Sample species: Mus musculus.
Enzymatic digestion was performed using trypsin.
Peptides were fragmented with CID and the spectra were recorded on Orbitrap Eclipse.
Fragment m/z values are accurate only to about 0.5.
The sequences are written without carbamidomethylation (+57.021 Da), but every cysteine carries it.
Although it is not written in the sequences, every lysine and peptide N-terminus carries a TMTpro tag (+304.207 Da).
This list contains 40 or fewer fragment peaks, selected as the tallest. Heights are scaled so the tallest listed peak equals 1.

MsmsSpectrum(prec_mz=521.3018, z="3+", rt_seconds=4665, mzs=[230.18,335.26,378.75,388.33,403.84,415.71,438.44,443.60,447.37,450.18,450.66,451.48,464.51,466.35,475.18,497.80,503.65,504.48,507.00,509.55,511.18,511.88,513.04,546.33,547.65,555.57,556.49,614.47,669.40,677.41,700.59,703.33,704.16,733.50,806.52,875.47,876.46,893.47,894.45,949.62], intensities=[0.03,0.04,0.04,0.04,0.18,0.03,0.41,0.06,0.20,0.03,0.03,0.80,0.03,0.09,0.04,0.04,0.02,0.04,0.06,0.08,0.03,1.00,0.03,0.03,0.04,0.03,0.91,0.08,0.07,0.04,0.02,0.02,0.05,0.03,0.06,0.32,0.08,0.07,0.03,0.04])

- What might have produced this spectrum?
  AVAMESFAK
Match confidence: 0.99

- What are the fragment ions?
  y3^2 335.26, y4^2 378.75, b5^2 403.84, b6-H2O^2 438.44, b6^2 or a2 447.37, y1 451.48, b2 475.18, b7-H2O^2 511.88, b3 546.33, b8^2 556.49, y3 669.40, b4 677.41, b5 806.52, b6-H2O 875.47, b6-H2O 13C 876.46, b6 893.47, b6 13C 894.45

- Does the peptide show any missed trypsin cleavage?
  Missed cleavages: none.